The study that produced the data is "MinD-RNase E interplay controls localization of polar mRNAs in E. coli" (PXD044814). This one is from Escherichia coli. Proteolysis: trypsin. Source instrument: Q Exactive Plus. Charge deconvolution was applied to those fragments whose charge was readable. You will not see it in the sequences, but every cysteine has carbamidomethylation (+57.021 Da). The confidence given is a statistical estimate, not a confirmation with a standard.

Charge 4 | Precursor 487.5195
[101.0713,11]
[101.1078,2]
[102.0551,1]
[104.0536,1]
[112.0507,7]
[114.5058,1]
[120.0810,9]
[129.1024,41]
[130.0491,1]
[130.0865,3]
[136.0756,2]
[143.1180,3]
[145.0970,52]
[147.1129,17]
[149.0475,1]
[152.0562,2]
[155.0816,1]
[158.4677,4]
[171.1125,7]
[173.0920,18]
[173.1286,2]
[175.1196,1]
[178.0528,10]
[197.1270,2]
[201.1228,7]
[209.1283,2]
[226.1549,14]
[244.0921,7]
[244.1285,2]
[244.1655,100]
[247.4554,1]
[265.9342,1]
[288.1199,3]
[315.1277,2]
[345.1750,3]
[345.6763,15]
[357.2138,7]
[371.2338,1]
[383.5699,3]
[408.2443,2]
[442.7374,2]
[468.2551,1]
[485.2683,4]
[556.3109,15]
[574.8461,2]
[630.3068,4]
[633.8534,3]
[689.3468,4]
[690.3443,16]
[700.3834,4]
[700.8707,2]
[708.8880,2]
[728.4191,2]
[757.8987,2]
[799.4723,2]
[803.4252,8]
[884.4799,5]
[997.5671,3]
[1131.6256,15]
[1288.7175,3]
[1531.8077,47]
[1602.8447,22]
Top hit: TADQYKITNIAQLKDPK [0.90]
Modifications: none
Precursor mass error: +0.8 ppm
Matched intensity: 52%
Cleavages seen: 5 of 16
Fragment assignments: 244.1655 y2+, 145.0970 a2+, 129.1024 y1-H2O+, 173.0920 b2+, 147.1129 y1+, 226.1549 y2-H2O+, 101.0713 immonium Q, 357.2138 internal LKD, 485.2683 internal QLKD, 288.1199 b3+, 130.0865 y1-NH3+, 136.0756 immonium Y, 799.4723 y7+, 101.1078 immonium K, 315.1277 internal ADQ, 155.0816 b2-H2O+